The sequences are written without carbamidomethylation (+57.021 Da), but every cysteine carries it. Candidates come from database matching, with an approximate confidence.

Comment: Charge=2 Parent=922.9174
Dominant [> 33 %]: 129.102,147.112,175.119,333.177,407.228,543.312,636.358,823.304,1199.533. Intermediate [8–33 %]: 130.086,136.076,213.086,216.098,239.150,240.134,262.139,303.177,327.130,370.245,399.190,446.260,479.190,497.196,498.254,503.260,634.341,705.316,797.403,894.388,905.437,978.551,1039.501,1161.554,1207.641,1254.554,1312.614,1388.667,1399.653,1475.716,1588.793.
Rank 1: ETNTSICNQYSTIADK [99%]
Modified residues: only the fixed ones; Molecular formula: C75H121N21O31S; Theoretical neutral mass: 1843.8258 Da; Matched intensity: 38%; Bonds covered: 10 of 15; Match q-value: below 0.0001; Species: Mus musculus; Measured neutral mass: 1843.820 Da; Residues the ladder does not order: E1-T4, N8-Q9, S11-T12
Assigned peaks:
| m/z | ion |
|---|---|
| 129.10 | y1-18 |
| 130.09 | y1-17 |
| 136.08 | Imm-Y |
| 147.11 | y1 |
| 213.09 | b2-18 |
| 262.14 | y2 |
| 327.13 | b3-18 |
| 333.18 | y3 |
| 446.26 | y4 |
| 634.34 | y6 |
| 797.40 | y7 |
| 1039.50 | y9 |
| 1199.53 | y10 |
| 1312.61 | y11 |
| 1399.65 | y12 |

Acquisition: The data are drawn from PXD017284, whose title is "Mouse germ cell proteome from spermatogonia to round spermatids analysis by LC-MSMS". This one is from Mus musculus. The sample: material: male germ cells; time: round spermatids; fraction: fraction 1. Digestion was done with trypsin. Recorded with HCD fragmentation (instrument: Q Exactive HF).